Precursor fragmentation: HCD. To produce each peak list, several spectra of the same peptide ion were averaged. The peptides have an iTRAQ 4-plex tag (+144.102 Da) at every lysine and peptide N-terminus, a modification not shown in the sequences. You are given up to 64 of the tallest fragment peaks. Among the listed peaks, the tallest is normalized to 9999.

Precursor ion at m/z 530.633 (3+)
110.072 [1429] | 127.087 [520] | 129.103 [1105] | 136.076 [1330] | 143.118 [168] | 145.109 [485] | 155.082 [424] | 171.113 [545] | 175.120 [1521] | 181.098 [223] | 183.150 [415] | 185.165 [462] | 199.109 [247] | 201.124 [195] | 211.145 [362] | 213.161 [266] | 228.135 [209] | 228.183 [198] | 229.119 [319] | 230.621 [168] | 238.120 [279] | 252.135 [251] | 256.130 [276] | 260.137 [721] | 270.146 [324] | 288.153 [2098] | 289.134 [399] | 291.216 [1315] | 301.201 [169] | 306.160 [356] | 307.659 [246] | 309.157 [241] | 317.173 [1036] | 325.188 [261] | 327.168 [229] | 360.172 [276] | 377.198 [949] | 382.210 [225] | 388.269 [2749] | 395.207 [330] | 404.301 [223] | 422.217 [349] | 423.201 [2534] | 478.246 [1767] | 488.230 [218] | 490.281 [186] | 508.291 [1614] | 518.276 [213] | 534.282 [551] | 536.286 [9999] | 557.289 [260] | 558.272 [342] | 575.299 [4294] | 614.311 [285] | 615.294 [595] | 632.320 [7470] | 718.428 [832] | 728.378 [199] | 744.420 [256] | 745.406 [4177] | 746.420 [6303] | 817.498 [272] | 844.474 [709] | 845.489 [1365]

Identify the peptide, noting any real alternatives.
1) DYLPLVLGPTAMR: near certain

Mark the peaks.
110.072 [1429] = ? | 127.087 [520] = int. GP-CO | 129.103 [1105] = ? | 136.076 [1330] = immonium Y | 143.118 [168] = int. LG-CO | 145.109 [485] = whole tag | 155.082 [424] = int. GP | 171.113 [545] = int. LG | 175.120 [1521] = y1 | 181.098 [223] = int. PT-H2O | 183.150 [415] = int. LP-CO | 185.165 [462] = int. LV-CO | 199.109 [247] = int. PT | 201.124 [195] = ? | 211.145 [362] = int. LP | 213.161 [266] = int. LV | 228.135 [209] = ? | 228.183 [198] = ? | 229.119 [319] = ? | 230.621 [168] = y4-H2O++ | 238.120 [279] = int. GPT-H2O | 252.135 [251] = int. PTA-H2O | 256.130 [276] = int. GPT | 260.137 [721] = b1 | 270.146 [324] = int. PTA | 288.153 [2098] = y5++ | 289.134 [399] = y2-NH3 | 291.216 [1315] = ? | 301.201 [169] = ? | 306.160 [356] = y2 | 307.659 [246] = y6-H2O++ | 309.157 [241] = ? | 317.173 [1036] = ? | 325.188 [261] = ? | 327.168 [229] = int. GPTA | 360.172 [276] = y3-NH3 | 377.198 [949] = y3 | 382.210 [225] = ? | 388.269 [2749] = ? | 395.207 [330] = a2 | 404.301 [223] = ? | 422.217 [349] = ? | 423.201 [2534] = b2 | 478.246 [1767] = y4 | 488.230 [218] = ? | 490.281 [186] = ? | 508.291 [1614] = a3 | 518.276 [213] = b3-H2O | 534.282 [551] = ? | 536.286 [9999] = b3 | 557.289 [260] = y5-H2O | 558.272 [342] = y5-NH3 | 575.299 [4294] = y5 | 614.311 [285] = y6-H2O | 615.294 [595] = y6-NH3 | 632.320 [7470] = y6 | 718.428 [832] = a5 | 728.378 [199] = y7-NH3 | 744.420 [256] = ? | 745.406 [4177] = y7 | 746.420 [6303] = b5 | 817.498 [272] = a6 | 844.474 [709] = y8 | 845.489 [1365] = b6